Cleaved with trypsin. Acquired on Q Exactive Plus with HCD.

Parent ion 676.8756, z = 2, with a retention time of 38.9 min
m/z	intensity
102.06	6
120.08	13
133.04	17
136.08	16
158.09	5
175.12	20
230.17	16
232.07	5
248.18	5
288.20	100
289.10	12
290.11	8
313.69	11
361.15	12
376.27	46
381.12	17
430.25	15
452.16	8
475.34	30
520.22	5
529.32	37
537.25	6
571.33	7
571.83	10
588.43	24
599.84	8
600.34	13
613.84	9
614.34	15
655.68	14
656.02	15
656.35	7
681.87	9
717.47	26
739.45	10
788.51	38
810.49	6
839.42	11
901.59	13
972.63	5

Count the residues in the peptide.
Its length is 10 residues.

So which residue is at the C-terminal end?
K, that is, lysine.

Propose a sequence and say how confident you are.
YGC[Carbamidomethyl]ALAELVK[TMT6plex]
How sure: near certain, 99%

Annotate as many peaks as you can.
imm. E (102.06) | imm. C(cam) (133.04) | imm. Y (136.08) | tag ion (230.17) | int. GC[Carbamidomethyl]A (289.10) | y1 (376.27) | b3 (381.12) | b4 (452.16) | y2 (475.34) | y3 (588.43) | y4 (717.47) | y5 (788.51) | y6 (901.59) | y7 (972.63)

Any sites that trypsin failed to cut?
It has none.

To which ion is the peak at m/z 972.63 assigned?
m/z 972.63 = y7; the last 7 residues (ALAELVK), charge 1+.

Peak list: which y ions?
y1, y2, y3, y4, y5, y6 and y7.

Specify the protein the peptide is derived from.
Cell division protein FtsA (ftsA, A0A6P1ZMZ6), residues 257 to 266.